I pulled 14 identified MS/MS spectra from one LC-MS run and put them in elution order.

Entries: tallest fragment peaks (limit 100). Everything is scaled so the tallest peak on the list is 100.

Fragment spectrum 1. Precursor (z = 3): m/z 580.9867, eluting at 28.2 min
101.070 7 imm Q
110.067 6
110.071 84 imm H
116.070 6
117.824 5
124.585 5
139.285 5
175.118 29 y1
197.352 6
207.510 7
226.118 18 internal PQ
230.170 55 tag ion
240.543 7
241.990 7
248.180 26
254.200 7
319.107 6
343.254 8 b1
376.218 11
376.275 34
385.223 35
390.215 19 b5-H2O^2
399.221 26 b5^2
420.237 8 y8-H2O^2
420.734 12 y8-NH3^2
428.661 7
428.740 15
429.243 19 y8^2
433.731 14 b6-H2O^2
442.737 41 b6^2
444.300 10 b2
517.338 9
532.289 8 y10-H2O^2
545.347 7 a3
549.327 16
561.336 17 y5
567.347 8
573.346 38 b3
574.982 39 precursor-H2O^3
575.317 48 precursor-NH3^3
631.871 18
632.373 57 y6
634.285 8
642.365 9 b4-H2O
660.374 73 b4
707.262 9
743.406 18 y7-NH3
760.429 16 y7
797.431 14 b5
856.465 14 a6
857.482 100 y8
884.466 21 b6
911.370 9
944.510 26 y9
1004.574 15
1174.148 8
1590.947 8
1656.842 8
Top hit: (tmt)-LTESHSPQASVTVR (confident)
Mods: a TMT 6/10/11-plex tag on the N-terminus; Error: +0.8 ppm; From protein: VWFA domain-containing protein (VWA8, A0ABI7Y807); Location: 382-395; Precursor neutral mass: 1739.938 Da

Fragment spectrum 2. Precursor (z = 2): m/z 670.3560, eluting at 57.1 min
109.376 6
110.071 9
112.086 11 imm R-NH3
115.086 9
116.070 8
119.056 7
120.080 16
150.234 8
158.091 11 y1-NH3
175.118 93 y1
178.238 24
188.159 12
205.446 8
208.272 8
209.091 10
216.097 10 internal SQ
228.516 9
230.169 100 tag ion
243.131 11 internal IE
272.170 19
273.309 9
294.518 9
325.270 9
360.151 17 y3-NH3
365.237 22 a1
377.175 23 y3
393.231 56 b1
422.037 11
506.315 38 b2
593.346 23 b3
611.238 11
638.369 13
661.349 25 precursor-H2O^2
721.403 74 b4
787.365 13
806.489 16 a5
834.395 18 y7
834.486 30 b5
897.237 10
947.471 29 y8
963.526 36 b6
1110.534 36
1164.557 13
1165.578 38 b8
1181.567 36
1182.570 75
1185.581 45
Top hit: (tmt)-YLSQIESDR (confident)
Mods: a TMT 6/10/11-plex tag on the N-terminus; Error: -0.6 ppm; From protein: hexokinase (HK1, A0ABI7Y7U3); Location: 925-933; Precursor neutral mass: 1338.697 Da

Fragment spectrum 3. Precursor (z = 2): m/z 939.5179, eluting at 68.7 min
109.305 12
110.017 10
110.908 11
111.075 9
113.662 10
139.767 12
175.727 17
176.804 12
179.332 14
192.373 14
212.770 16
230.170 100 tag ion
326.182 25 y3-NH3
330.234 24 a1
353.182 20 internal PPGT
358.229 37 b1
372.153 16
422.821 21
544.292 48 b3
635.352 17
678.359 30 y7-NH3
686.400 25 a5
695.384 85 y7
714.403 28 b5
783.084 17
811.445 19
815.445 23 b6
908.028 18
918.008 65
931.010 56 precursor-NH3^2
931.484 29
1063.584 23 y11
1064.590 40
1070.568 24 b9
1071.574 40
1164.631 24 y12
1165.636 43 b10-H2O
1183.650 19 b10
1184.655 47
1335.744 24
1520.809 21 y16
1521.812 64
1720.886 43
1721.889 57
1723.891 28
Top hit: (tmt)-QGEGLTGPTLPPGTPAR (probable)
Mods: a TMT 6/10/11-plex tag on the N-terminus; Error: +0.1 ppm; From protein: Peroxisomal bifunctional enzyme (EHHADH, A0ABI8A615); Location: 618-634; Precursor neutral mass: 1877.021 Da

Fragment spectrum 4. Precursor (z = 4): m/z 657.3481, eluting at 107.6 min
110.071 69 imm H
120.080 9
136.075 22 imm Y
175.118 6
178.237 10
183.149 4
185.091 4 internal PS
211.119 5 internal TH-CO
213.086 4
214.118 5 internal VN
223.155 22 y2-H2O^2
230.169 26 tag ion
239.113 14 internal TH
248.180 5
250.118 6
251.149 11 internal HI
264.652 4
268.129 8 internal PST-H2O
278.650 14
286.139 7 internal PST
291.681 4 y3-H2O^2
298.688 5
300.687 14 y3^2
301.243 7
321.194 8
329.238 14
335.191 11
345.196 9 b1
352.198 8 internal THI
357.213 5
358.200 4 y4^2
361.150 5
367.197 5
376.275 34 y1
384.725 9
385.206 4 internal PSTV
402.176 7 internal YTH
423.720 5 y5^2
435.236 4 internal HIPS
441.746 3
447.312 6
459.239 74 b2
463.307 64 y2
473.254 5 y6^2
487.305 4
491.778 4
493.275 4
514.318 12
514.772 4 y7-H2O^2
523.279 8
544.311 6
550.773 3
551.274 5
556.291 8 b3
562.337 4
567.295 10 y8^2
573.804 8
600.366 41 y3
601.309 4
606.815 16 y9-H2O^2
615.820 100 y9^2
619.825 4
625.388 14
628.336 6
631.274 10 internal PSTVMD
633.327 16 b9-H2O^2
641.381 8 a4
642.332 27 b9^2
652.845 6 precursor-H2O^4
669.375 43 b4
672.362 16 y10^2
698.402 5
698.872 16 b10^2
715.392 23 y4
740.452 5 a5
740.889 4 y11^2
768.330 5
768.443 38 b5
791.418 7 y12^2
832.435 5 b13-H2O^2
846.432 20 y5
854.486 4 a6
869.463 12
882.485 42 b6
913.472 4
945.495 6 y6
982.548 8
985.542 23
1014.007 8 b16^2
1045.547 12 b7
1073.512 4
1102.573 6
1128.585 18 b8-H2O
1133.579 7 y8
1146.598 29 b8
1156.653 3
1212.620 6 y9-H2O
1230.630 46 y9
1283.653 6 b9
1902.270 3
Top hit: (tmt)-DNPLVNYTHIPSTVMDHSK(tmt) (confident)
Mods: a TMT 6/10/11-plex tag on the N-terminus and a TMT 6/10/11-plex tag on K19; Error: +0.2 ppm; From protein: Sulfotransferase (SULT1B1, M3W895); Location: 235-253; Precursor neutral mass: 2625.363 Da

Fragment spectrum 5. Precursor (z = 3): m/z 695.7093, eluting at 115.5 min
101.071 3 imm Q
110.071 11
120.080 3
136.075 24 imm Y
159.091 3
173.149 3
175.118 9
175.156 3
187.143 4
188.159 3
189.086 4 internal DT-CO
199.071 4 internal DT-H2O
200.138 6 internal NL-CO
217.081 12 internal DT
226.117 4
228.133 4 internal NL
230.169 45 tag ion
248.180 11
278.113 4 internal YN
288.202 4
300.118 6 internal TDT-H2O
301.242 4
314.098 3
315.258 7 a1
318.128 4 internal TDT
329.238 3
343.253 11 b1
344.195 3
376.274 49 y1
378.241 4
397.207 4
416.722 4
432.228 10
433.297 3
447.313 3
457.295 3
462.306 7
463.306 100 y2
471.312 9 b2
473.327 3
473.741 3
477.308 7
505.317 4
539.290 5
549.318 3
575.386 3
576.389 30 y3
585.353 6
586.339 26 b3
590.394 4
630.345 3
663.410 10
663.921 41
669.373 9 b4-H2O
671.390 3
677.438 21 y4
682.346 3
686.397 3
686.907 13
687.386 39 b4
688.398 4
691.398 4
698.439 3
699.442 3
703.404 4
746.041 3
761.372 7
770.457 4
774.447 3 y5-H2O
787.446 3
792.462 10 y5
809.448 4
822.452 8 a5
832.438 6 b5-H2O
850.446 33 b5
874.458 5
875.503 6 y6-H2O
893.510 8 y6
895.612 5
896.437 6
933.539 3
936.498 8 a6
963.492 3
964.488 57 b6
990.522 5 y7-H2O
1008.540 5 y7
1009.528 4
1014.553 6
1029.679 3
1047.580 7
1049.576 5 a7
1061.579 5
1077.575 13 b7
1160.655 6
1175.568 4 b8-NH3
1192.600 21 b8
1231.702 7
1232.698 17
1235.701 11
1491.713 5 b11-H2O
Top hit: (tmt)-LQDTYNLDTDTISK(tmt) (confident)
Mods: a TMT 6/10/11-plex tag on the N-terminus and a TMT 6/10/11-plex tag on K14; Error: +0.8 ppm; From protein: Prolyl 4-hydroxylase subunit alpha-1 (P4HA1, A0ABI7YME2); Location: 137-150; Precursor neutral mass: 2084.106 Da

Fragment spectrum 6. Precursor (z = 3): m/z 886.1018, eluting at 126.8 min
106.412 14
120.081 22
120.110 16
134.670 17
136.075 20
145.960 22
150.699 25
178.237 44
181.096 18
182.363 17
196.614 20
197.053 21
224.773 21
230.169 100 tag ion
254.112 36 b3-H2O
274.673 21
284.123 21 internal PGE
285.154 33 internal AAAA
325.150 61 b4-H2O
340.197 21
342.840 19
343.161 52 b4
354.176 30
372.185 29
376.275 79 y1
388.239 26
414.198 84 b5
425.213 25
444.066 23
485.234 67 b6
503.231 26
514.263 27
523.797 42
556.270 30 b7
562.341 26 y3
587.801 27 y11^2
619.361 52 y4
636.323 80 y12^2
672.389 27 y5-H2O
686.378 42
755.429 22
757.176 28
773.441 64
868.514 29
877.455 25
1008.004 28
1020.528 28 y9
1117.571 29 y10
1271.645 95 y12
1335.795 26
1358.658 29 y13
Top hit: (ac)-AASAAAASAAAAAAASASPGPGEGSAGGEK(tmt) (probable)
Mods: acetylation on the N-terminus and a TMT 6/10/11-plex tag on K30; Error: -3.9 ppm; From protein: Tripartite motif containing 28 (TRIM28, A0ABI8AP92); Location: 2-31; Precursor neutral mass: 2655.284 Da

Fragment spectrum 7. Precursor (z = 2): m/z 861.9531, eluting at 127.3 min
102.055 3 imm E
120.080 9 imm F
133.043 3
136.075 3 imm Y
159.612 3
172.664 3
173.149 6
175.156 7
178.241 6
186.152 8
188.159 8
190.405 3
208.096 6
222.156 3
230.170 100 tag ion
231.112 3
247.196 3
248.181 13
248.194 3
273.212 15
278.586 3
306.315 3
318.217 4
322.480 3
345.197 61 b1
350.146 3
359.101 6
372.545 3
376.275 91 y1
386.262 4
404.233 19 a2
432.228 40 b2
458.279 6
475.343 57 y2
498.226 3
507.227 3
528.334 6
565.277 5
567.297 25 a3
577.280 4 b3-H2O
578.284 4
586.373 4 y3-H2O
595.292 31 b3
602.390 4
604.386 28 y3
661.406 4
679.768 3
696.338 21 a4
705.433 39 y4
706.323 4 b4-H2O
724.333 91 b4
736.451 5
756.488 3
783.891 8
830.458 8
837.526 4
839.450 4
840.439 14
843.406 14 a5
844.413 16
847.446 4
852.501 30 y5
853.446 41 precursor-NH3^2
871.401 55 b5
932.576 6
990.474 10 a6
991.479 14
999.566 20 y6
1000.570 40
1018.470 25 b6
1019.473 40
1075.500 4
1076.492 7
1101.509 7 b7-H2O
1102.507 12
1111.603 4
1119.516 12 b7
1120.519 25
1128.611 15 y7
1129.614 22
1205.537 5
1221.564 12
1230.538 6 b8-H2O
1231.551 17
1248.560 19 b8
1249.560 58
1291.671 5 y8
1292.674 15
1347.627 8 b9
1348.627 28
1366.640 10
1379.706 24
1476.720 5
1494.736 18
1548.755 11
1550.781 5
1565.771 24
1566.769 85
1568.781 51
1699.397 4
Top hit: (tmt)-DSYEFFTEVK(tmt) (confident)
Mods: a TMT 6/10/11-plex tag on the N-terminus and a TMT 6/10/11-plex tag on K10; Error: -0.1 ppm; From protein: Aldehyde dehydrogenase domain-containing protein (ALDH8A1, A0ABI7X8L8); Location: 503-512; Precursor neutral mass: 1721.892 Da

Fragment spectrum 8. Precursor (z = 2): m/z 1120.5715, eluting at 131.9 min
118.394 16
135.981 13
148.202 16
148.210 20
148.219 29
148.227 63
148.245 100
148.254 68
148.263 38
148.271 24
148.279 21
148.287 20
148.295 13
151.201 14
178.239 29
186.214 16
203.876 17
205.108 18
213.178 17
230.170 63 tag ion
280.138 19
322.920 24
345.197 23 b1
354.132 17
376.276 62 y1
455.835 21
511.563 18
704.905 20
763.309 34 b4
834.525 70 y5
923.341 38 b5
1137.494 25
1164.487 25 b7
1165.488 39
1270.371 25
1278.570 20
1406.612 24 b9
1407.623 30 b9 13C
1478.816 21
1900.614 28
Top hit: (tmt)-DC(cam)EEC(cam)IQLEPTFIK(tmt) (probable)
Mods: a TMT 6/10/11-plex tag on the N-terminus, carbamidomethylation on C2, carbamidomethylation on C5 and a TMT 6/10/11-plex tag on K14; Error: +0.6 ppm; From protein: Stress-induced-phosphoprotein 1 (STIP1, A0ABI8AM07); Location: 416-429; Precursor neutral mass: 2239.128 Da

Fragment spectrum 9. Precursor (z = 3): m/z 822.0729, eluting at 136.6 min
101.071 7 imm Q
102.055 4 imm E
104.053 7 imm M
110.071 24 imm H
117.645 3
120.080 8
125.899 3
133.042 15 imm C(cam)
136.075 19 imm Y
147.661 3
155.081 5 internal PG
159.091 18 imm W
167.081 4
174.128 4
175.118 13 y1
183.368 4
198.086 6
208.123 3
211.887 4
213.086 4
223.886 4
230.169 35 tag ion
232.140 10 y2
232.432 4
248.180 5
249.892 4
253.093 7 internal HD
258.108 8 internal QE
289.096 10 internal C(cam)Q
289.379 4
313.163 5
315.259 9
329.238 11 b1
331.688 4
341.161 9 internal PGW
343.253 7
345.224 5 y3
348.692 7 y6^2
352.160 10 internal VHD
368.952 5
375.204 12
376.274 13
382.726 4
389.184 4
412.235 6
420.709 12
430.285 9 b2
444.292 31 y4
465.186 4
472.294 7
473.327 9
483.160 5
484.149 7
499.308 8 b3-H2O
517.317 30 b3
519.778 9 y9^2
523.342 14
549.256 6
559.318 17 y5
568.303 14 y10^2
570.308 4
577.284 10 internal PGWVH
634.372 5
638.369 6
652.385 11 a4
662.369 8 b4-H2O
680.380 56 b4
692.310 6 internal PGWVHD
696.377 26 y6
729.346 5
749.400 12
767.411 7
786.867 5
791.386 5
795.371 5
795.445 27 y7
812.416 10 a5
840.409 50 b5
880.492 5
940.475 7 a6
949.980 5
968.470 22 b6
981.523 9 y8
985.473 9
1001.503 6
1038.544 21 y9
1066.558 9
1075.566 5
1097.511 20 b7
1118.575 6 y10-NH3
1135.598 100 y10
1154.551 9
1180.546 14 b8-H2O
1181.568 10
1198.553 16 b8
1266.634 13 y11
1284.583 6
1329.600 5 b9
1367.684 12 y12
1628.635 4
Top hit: (tmt)-VTSYC(cam)QETMPGWVHDVLGR (confident)
Mods: a TMT 6/10/11-plex tag on the N-terminus and carbamidomethylation on C5; Error: +3.7 ppm; From protein: Dipeptidyl peptidase 1 (CTSC, A0ABI7Y3X7); Location: 114-132; Precursor neutral mass: 2463.197 Da

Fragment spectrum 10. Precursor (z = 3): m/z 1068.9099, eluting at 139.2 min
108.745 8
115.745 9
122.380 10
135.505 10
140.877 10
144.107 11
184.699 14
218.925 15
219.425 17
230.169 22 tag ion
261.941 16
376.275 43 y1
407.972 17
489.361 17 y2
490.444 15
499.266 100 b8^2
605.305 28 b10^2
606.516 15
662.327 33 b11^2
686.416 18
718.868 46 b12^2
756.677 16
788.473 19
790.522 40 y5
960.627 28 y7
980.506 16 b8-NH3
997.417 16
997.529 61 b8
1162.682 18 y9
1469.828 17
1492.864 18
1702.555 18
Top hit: (tmt)-RDGGVPADPDNIYLTTGASDGISTILK(tmt) (probable)
Mods: a TMT 6/10/11-plex tag on the N-terminus and a TMT 6/10/11-plex tag on K27; Error: -0.0 ppm; From protein: alanine transaminase (GPT2, A0ABI7W8L2); Location: 327-353; Precursor neutral mass: 3203.708 Da

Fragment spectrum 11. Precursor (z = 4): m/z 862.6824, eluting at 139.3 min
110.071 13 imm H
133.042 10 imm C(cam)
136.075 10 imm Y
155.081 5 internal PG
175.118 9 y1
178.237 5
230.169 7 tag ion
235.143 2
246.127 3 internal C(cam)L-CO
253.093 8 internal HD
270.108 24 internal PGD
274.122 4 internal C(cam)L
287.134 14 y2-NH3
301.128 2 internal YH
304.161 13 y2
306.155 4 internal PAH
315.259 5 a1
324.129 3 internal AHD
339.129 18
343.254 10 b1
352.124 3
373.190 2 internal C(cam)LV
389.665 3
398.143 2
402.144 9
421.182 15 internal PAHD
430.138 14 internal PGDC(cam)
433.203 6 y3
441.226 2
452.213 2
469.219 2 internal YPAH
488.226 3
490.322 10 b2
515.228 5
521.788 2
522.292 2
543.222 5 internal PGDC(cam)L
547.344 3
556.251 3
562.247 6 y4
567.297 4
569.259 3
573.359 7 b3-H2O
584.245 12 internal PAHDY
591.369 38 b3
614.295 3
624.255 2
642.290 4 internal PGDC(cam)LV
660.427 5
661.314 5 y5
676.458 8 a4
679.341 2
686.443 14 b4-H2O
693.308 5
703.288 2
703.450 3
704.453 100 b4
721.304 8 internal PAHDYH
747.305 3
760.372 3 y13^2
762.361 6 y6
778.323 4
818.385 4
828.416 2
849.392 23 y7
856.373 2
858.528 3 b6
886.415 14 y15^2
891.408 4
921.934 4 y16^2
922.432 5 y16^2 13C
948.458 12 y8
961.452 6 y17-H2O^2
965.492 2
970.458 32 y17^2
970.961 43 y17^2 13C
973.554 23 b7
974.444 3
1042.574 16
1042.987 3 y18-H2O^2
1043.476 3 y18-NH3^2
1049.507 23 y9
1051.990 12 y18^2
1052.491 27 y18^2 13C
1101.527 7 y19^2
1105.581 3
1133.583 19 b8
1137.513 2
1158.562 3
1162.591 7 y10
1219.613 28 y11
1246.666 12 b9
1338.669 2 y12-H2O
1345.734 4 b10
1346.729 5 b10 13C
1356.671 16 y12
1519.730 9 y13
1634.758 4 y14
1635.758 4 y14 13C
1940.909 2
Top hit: (tmt)-IFTLPGDC(cam)LVYPAHDYHGLTVSTVEEER (confident)
Mods: a TMT 6/10/11-plex tag on the N-terminus and carbamidomethylation on C8; Error: -0.4 ppm; From protein: Metallo-beta-lactamase domain-containing protein (ETHE1, A0ABI7Z1N7); Location: 182-209; Precursor neutral mass: 3446.700 Da

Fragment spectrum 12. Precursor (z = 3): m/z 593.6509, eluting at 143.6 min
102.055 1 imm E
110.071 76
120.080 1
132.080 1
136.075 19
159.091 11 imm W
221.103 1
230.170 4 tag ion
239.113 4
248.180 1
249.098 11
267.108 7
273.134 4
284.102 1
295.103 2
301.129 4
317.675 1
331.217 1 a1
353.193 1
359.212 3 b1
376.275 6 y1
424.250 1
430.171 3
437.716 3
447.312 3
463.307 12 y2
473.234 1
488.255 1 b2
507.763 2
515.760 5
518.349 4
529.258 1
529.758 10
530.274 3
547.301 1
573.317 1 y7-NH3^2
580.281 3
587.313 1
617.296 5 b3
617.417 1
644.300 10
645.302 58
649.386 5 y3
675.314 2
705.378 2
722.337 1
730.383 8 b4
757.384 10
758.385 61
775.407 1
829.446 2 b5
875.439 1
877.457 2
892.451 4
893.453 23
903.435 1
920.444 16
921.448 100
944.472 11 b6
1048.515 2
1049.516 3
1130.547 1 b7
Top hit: (tmt)-EEEIVDWWSK(tmt) (probable)
Mods: a TMT 6/10/11-plex tag on the N-terminus and a TMT 6/10/11-plex tag on K10; Error: +0.9 ppm; From protein: C2 domain-containing protein (MYOF, A0ABI7XJ63); Location: 1466-1475; Precursor neutral mass: 1777.931 Da
Likely interfering peptide: (tmt)-SLGM(ox)AVEDLVAAK(tmt) [z=3] - 447.312 y2, 518.349 y3, 617.417 y4, 705.378 b5, 1048.515 b8

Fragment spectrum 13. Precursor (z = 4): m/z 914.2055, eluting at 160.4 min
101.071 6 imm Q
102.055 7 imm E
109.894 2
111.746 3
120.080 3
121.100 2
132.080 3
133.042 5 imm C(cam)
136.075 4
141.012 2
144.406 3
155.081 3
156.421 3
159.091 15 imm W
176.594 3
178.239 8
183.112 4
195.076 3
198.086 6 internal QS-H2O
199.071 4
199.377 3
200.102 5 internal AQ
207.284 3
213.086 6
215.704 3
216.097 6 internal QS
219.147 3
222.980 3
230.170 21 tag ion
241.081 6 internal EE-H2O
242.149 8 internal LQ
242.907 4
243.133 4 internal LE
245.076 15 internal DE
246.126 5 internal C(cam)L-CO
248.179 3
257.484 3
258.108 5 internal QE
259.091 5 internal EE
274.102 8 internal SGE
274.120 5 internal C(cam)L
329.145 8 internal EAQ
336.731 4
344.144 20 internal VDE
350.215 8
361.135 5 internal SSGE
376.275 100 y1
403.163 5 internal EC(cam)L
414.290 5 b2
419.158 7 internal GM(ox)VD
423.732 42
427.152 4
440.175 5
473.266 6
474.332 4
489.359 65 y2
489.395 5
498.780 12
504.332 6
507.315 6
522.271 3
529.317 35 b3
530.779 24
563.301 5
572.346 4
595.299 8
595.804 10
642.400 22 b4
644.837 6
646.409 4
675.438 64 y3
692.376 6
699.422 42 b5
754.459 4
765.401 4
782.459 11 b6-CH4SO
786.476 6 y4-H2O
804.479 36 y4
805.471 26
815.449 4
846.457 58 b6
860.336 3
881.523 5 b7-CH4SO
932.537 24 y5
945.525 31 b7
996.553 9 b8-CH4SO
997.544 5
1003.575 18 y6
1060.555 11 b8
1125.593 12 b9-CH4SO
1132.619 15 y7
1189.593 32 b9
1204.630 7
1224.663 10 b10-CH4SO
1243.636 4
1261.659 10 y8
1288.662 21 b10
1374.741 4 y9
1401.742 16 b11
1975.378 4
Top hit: (tmt)-ALDIGM(ox)VDEVLQSSGETEC(cam)LEEAQEWLK(tmt) (confident)
Mods: a TMT 6/10/11-plex tag on the N-terminus, oxidation on M6, carbamidomethylation on C19 and a TMT 6/10/11-plex tag on K28; Error: +1.0 ppm; From protein: Ethylmalonyl-CoA decarboxylase (ECHDC1, A0ABI7XGP5); Location: 223-250; Precursor neutral mass: 3652.793 Da

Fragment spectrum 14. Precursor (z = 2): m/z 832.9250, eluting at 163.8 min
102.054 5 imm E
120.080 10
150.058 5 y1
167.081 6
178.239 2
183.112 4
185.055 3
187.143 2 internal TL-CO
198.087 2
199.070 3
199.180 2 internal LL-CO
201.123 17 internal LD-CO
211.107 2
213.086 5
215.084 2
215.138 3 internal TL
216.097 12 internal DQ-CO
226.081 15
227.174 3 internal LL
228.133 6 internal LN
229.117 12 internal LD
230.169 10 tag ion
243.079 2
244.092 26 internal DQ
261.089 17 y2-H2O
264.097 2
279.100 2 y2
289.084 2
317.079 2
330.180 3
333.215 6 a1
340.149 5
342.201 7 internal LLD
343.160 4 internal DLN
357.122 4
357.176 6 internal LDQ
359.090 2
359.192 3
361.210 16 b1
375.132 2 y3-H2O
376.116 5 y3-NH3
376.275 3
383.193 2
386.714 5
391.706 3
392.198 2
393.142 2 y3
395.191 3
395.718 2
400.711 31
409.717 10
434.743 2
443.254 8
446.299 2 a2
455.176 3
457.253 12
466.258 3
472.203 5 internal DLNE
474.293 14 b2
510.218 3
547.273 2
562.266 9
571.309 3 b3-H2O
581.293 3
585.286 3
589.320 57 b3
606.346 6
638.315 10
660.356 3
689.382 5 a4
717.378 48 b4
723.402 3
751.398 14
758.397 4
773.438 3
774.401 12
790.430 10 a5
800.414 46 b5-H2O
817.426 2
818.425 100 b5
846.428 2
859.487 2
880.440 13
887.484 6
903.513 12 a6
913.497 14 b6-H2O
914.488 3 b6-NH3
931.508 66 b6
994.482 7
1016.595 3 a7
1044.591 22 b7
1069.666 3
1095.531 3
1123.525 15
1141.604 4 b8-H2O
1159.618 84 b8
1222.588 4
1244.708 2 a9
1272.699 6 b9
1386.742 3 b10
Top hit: (tmt)-MLDQTLLDLNEM (confident)
Mods: a TMT 6/10/11-plex tag on the N-terminus; Error: -0.6 ppm; From protein: Tropomyosin 3 (TPM3, A0ABI7ZJ59); Location: 274-285; Precursor neutral mass: 1663.835 Da

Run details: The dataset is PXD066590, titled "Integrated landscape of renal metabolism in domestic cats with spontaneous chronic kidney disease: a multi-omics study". Origin (species): Felis catus. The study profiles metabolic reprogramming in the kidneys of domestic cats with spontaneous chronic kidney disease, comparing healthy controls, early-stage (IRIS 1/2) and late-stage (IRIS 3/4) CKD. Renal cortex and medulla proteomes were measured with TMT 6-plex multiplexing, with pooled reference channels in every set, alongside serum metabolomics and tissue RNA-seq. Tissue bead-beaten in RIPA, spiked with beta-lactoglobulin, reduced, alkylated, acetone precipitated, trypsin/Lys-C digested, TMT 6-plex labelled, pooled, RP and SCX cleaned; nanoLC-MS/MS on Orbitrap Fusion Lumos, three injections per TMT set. Peptides were produced with trypsin as the protease. Measured on Orbitrap Fusion Lumos.